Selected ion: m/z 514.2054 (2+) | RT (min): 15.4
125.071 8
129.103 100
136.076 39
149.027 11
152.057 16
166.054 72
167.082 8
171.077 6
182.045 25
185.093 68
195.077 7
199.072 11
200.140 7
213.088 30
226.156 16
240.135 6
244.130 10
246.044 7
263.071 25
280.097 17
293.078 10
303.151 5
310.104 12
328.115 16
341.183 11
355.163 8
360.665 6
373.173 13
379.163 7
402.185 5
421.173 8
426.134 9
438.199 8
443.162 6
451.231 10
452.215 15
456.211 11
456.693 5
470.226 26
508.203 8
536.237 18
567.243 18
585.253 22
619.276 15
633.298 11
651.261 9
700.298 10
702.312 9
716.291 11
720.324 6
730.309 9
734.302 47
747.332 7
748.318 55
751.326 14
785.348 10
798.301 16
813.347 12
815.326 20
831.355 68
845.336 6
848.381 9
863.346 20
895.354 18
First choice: DPDKEYNM(ox) 0.99
Chemical formula: C42H62N10O18S
Theoretical neutral mass: 1026.3964 Da
Matched intensity: 56%
Cleavages seen: 7 of 7
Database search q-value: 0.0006
Protein's organism: Homo sapiens
Measured neutral mass: 1026.396 Da
Stretches of unproven order: none
Peak annotations:
* 166.054 = y1
* 185.093 = a2
* 748.318 = b6
* 136.076 = imm(Y)
* 213.088 = b2
* 470.226 = int(PDKE)
* 263.071 = y2-NH3
* 585.253 = b5
* 815.326 = y6
* 536.237 = int(DKEY)
* 895.354 = y7-NH3
* 567.243 = b5-H2O
* 280.097 = y2
* 798.301 = y6-NH3
* 328.115 = b3
* 751.326 = y6-CH4SO
* 373.173 = int(DKE)
* 310.104 = b3-H2O
* 456.211 = b4
* 341.183 = int(PDK)
* 700.298 = y5
* 244.130 = int(DK)
* 730.309 = b6-H2O
* 848.381 = y7-CH4SO
* 426.134 = y3-NH3
* 508.203 = y4-CH4SO
* 355.163 = int(DKE-H2O)
* 438.199 = b4-H2O
* 195.077 = b2-H2O
* 379.163 = y3-CH4SO
* 747.332 = int(PDKEYN)
* 720.324 = a6
* 443.162 = y3
* 845.336 = b7-NH3
* 456.693 = y7 2+

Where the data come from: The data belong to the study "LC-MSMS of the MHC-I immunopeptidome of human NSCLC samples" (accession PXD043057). Sample origin: Homo sapiens. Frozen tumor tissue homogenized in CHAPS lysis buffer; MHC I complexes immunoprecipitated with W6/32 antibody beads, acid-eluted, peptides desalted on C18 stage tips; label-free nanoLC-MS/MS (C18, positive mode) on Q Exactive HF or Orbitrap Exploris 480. Conditions of this sample: material: lung tumor tissue; clinical group: non-small cell lung carcinoma; extract: MHC class I immunoprecipitation (W6/32), eluted peptides. Digestion protocol: none (no protease).